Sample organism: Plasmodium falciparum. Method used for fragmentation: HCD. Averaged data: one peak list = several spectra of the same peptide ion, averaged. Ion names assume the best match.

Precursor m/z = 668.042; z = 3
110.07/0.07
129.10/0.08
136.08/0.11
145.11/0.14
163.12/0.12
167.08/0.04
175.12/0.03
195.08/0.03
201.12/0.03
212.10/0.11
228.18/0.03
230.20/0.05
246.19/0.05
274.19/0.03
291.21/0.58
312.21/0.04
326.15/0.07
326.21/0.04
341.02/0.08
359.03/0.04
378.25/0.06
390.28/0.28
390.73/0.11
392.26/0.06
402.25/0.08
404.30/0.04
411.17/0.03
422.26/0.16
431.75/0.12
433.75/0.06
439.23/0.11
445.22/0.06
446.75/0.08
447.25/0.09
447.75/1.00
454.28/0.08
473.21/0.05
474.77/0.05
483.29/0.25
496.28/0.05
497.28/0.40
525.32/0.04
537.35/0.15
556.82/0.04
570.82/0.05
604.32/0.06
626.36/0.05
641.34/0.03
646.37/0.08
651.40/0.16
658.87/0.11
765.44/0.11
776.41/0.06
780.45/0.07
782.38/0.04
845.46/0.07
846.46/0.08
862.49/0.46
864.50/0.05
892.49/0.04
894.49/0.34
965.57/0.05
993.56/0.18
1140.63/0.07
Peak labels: y1 291.21; y2 390.28; y3 537.35; y5 765.44; y6 862.49; y6^2+ 431.75; b3^2+ 326.21; b4 780.45; b4^2+ 390.73; b5 894.49; b5^2+ 447.75; b6 993.56; b6^2+ 497.28; b7 1140.63; b7^2+ 570.82; y1-NH3 274.19; y6-NH3 845.46; b5-NH3^2+ 439.23; a6 965.57; int PN 212.10; int PNN 326.15; int FPNN 473.21; imm Y 136.08; cleaved tag 145.11; y6-NH3 M+1 846.46
What it could be:
1. (itraq4)-K(itraq4)AYENVFPNNFVK(itraq4)	99%
Modifications: an iTRAQ 4-plex tag on the N-terminus, an iTRAQ 4-plex tag on K1 and an iTRAQ 4-plex tag on K13
Chemical formula: C86[13C]9H144N21[15N]3O23
Monoisotopic mass: 2001.1049 Da
Matched intensity: 65%
Backbone bonds with an ion: 9 of 12
Residues the ladder does not order: K1-Y3